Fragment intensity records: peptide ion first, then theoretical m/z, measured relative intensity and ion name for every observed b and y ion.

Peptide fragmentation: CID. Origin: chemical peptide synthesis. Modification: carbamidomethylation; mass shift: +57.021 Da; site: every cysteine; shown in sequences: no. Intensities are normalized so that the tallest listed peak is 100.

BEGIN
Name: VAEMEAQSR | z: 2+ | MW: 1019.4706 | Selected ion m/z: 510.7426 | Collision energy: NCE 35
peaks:
171.113=32 "b2"
175.119=8 "y1"
262.151=42 "y2"
295.648=2 "y5++"
300.155=34 "b3"
361.169=5 "y6++"
390.210=42 "y3"
425.690=52 "y7++"
431.196=23 "b4"
461.247=95 "y4"
560.238=31 "b5"
590.289=78 "y5"
631.276=22 "b6"
721.330=85 "y6"
759.334=23 "b7"
846.366=9 "b8"
850.372=100 "y7"
921.409=15 "y8"
END

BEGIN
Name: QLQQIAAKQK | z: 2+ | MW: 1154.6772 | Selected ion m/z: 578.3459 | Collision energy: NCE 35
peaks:
242.150=11 "b2"
275.171=22 "y2"
370.208=22 "b3"
393.745=3 "y7++"
403.266=25 "y3"
441.264=4 "b8++"
457.775=17 "y8++"
474.303=45 "y4"
498.267=8 "b4"
505.293=18 "b9++"
514.317=27 "y9++"
545.341=100 "y5"
611.351=7 "b5"
658.425=40 "y6"
682.388=7 "b6"
753.425=12 "b7"
786.483=36 "y7"
881.520=8 "b8"
914.542=45 "y8"
1009.579=17 "b9"
1027.626=11 "y9"
END

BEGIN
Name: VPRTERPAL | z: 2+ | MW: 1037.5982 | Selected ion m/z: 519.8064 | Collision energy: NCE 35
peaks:
197.128=2 "b2"
203.139=2 "y2"
300.192=30 "y3"
343.695=7 "y6++"
353.230=12 "b3"
370.214=100 "b6++"
418.741=12 "b7++"
421.746=41 "y7++"
454.277=43 "b4"
456.293=41 "y4"
470.272=43 "y8++"
583.320=40 "b5"
585.336=12 "y5"
686.383=56 "y6"
739.421=16 "b6"
842.484=1 "y7"
END

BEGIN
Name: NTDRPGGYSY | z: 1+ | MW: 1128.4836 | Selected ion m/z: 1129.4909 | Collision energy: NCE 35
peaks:
487.226=11 "b4"
641.300=1 "b6"
643.272=21 "y6"
698.322=2 "b7"
799.373=100 "y7"
861.385=2 "b8"
914.400=6 "y8"
948.417=9 "b9"
1015.448=3 "y9"
END

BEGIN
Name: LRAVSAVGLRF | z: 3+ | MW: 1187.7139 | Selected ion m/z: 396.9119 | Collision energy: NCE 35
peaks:
166.086=16 "y1"
171.118=3 "b3++"
246.650=11 "y4++"
264.169=1 "b5++"
270.192=8 "b2"
296.184=31 "y5++"
299.687=8 "b6++"
322.187=6 "y2"
331.703=4 "y6++"
341.230=1 "b3"
349.221=87 "b7++"
375.219=11 "y7++"
377.732=23 "b8++"
434.274=3 "b9++"
435.271=17 "y3"
440.298=2 "b4"
492.293=100 "y4"
512.325=25 "b10++"
527.330=7 "b5"
538.322=2 "y10++"
591.361=7 "y5"
598.367=34 "b6"
697.436=5 "b7"
END

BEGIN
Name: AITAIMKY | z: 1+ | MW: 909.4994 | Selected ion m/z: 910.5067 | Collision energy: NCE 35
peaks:
286.176=15 "b3"
310.176=9 "y2"
357.213=57 "b4"
441.217=26 "y3"
470.297=100 "b5"
554.301=10 "y4"
601.338=56 "b6"
625.338=9 "y5"
726.385=20 "y6"
729.433=18 "b7"
END

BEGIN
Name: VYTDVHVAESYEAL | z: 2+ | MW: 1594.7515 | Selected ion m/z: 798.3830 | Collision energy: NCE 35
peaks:
263.139=2 "b2"
332.182=4 "y3"
364.187=5 "b3"
479.214=3 "b4"
495.245=5 "y4"
551.264=2 "b10++"
559.280=1 "y10++"
578.282=3 "b5"
582.277=7 "y5"
632.796=3 "b11++"
667.317=11 "y12++"
697.317=50 "b12++"
711.320=8 "y6"
715.341=7 "b6"
732.836=100 "b13++"
748.849=3 "y13++"
782.357=5 "y7"
814.409=10 "b7"
881.425=2 "y8"
885.446=17 "b8"
1014.489=34 "b9"
1018.484=6 "y9"
1101.521=17 "b10"
1117.552=4 "y10"
1232.579=2 "y11"
1264.584=14 "b11"
1333.627=7 "y12"
1393.627=19 "b12"
1464.664=2 "b13"
END

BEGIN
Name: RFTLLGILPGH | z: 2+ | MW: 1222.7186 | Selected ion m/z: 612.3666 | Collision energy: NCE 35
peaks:
213.098=3 "y2"
310.151=40 "y3"
405.224=2 "b3"
423.235=12 "y4"
518.309=2 "b4"
593.341=4 "y6"
631.393=4 "b5"
688.414=2 "b6"
706.425=1 "y7"
801.498=22 "b7"
914.582=100 "b8"
1068.656=12 "b10"
END

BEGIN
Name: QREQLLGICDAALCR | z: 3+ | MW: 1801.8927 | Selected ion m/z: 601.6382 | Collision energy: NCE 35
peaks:
175.119=2 "y1"
271.638=1 "b4++"
285.167=3 "b2"
328.180=6 "b5++"
335.150=42 "y2"
353.171=4 "y6++"
384.722=21 "b6++"
413.233=23 "b7++"
414.210=6 "b3"
433.186=68 "y7++"
448.234=71 "y3"
469.775=69 "b8++"
489.728=15 "y8++"
518.239=37 "y9++"
519.271=65 "y4"
542.268=12 "b4"
549.790=63 "b9++"
574.781=18 "y10++"
590.308=54 "y5"
607.303=1 "b10++"
631.323=6 "y11++"
642.822=38 "b11++"
655.352=23 "b5"
678.340=65 "b12++"
695.352=2 "y12++"
705.335=65 "y6"
734.882=46 "b13++"
759.874=3 "y13++"
768.436=34 "b6"
814.898=26 "b14++"
825.458=33 "b7"
865.365=100 "y7"
938.542=33 "b8"
978.450=5 "y8"
1035.471=31 "y9"
1098.572=2 "b9"
1148.555=2 "y10"
END

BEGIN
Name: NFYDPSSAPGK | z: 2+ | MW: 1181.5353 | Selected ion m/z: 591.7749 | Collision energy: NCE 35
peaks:
204.134=1 "y2"
262.119=23 "b2"
301.187=21 "y3"
372.224=3 "y4"
425.182=22 "b3"
459.256=2 "y5"
461.219=2 "y9++"
534.753=10 "y10++"
540.209=18 "b4"
546.288=2 "y6"
643.341=38 "y7"
724.294=1 "b6"
758.368=43 "y8"
811.326=3 "b7"
882.363=22 "b8"
921.431=100 "y9"
END

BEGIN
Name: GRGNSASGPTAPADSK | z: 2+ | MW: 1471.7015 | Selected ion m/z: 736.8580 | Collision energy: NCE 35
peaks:
234.145=15 "y2"
349.172=6 "y3"
385.194=1 "b4"
420.209=2 "y4"
472.226=1 "b5"
517.262=64 "y5"
543.263=6 "b6"
588.299=11 "y6"
620.289=2 "b14++"
630.295=8 "b7"
663.805=2 "b15++"
687.317=10 "b8"
689.346=1 "y7"
784.370=1 "b9"
786.399=7 "y8"
843.421=8 "y9"
885.417=14 "b10"
930.453=7 "y10"
956.454=100 "b11"
1001.490=2 "y11"
1053.507=1 "b12"
1088.522=1 "y12"
1124.544=10 "b13"
1239.571=79 "b14"
1259.586=3 "y14"
1326.603=7 "b15"
END